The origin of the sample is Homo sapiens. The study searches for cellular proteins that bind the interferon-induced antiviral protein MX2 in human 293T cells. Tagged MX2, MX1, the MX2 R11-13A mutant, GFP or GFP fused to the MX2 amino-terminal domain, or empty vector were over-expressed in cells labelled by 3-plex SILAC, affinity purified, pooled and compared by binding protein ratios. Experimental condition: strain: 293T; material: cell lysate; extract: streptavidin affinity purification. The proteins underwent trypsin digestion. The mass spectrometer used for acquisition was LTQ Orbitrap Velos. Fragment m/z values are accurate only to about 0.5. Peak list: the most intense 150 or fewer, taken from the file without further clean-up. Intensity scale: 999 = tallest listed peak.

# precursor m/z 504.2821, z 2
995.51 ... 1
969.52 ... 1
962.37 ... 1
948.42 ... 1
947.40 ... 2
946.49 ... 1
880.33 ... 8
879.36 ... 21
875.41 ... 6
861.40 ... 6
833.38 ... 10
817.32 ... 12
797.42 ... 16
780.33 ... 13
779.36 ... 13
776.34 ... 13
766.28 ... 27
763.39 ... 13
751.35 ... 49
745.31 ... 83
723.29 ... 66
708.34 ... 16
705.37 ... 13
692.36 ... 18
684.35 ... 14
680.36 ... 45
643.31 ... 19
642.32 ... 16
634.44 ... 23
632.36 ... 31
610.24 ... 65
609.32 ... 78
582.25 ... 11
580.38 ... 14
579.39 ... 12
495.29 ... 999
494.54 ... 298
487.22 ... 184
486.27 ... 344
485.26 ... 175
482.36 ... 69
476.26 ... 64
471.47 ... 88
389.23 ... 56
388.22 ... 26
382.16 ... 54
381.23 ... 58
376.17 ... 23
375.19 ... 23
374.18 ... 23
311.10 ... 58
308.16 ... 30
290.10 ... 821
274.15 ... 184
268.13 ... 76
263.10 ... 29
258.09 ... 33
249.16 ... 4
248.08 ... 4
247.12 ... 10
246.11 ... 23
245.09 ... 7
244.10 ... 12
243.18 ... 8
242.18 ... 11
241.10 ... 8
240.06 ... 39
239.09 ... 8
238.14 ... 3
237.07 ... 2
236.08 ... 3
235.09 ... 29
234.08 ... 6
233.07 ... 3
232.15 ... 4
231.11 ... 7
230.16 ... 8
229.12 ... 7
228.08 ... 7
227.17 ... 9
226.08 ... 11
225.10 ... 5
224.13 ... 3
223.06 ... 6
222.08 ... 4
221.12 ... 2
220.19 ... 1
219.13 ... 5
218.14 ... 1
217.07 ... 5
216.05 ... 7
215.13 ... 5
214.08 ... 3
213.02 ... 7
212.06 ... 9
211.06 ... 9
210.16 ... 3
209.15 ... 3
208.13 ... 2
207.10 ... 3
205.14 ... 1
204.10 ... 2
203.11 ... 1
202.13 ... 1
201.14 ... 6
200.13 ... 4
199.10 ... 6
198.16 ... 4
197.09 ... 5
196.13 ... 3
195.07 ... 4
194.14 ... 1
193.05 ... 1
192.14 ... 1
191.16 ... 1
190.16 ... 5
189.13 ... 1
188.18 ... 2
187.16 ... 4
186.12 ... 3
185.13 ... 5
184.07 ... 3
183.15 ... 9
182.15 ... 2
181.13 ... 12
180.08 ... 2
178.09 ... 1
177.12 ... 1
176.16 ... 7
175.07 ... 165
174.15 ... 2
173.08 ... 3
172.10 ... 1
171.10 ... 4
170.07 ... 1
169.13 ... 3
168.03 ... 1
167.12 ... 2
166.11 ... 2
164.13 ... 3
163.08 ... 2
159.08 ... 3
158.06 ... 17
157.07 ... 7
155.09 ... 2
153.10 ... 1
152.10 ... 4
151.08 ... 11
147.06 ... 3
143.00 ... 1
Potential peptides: {"QQAADLISR[Label:13C(6)]": 0.99}
Mass error: -0.6 ppm; Backbone bonds with an ion: 4 of 8; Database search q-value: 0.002; Observed mass: 1006.550 Da
Peak assignments:
b2-NH3 240.06
y2 268.13
b3-NH3 311.10
y4-H2O 476.26
parent-H2O++ 495.29
y6 680.36
b7-NH3 723.29
y7 751.35
y8 879.36
y8 isotope 880.33